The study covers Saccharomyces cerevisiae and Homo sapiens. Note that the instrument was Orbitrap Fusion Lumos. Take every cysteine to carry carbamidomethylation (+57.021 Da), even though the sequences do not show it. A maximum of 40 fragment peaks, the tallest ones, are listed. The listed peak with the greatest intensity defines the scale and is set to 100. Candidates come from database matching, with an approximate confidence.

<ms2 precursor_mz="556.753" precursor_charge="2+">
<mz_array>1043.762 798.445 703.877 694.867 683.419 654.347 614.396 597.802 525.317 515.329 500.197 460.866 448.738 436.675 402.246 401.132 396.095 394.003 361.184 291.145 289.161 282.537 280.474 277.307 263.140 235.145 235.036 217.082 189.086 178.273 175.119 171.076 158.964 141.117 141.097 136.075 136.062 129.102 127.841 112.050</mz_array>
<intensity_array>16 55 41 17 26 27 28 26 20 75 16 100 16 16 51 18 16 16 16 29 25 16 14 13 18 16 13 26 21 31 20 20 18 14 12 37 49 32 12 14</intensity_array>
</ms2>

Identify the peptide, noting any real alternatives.
TDDS(ph)VLLNR
Probability: 99%

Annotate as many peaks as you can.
[(175.12, "y1"), (289.16, "y2"), (402.25, "y3"), (515.33, "y4"), (614.40, "y5"), (217.08, "b2"), (683.42, "y6-H3PO4"), (798.45, "y7-H3PO4"), (401.13, "b4-H3PO4"), (500.20, "b5-H3PO4"), (189.09, "a2")]